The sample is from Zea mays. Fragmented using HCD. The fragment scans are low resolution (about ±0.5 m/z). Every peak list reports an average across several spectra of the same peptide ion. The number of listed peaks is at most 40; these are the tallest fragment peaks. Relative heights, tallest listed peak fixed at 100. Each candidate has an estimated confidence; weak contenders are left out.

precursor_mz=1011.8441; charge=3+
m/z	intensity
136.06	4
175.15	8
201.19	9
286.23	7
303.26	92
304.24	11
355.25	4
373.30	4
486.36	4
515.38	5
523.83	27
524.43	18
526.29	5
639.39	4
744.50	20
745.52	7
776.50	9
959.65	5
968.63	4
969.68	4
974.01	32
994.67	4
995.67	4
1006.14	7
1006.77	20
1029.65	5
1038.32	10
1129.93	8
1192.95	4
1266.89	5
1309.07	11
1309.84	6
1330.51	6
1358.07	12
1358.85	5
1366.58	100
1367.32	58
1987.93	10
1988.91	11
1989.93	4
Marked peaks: 1366.58 b24++, 303.26 y2+, 523.83 y8++, 744.50 y18+++, 1358.07 b24-NH3++, 1988.91 b18+ iso1, 1309.07 b23++, 1038.32 y17++, 1987.93 b18+, 776.50 y6+, 201.19 a2+, 1129.93 b20++, 175.15 y1+, 286.23 y2-NH3+, 1006.14 parent-H2O+++, 515.38 y4-NH3+, 959.65 b9+, 373.30 b4+, 994.67 b18++, 486.36 b5+, 355.25 b4-H2O+
Top hit: DISGLFGLRPEEAIQFVDNRPFNDQR (90%)
Modifications: none; Calculated monoisotopic mass: 3032.5104 Da; Matched intensity: 64%; Cleavages seen: 9 of 25; Residues whose order the peaks leave open: D1-G4, F6-L8, P10-D18, N19-R20, P21-N23